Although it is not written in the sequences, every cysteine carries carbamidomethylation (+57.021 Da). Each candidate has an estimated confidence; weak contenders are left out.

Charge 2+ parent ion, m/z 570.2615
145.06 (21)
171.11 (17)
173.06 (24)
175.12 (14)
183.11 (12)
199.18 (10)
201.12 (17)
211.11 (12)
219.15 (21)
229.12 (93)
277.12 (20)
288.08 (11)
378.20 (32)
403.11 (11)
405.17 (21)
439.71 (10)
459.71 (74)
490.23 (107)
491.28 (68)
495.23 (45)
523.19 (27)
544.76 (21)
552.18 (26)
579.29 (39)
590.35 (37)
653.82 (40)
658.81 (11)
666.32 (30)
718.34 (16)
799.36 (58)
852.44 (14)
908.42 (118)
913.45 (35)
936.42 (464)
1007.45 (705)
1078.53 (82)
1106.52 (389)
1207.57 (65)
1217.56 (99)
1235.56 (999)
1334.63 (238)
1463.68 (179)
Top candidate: DGDDFVISGSK 0.99
Modified residues: none; Formula: C48H74N12O20; Theoretical neutral mass: 1138.5142 Da; Mass error: -5.1 ppm; Protein match: Short/branched chain specific acyl-CoA dehydrogenase, mitochondrial (acdh-3, O44549); Residues: 178-188; Organism: Caenorhabditis elegans; Observed mass: 1138.508 Da
Interpreted peaks:
- 378.20: y4
- 491.28: y5
- 590.35: y6
- 852.44: y8
- 173.06: b2
- 288.08: b3
- 403.11: b4
- 1007.45: y10-NH3
- 145.06: a2

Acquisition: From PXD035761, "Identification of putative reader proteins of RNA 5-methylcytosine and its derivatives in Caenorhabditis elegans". The sample originates from Caenorhabditis elegans. Recorded for this sample: material: whole worm lysate, RNA bait pulldown; time: gravid adult; medium: NGM plates with E. coli HB101. The proteins underwent trypsin digestion. MS/MS acquired on Q Exactive. Fragment peaks have been charge-reduced to 1+ wherever their charge could be determined.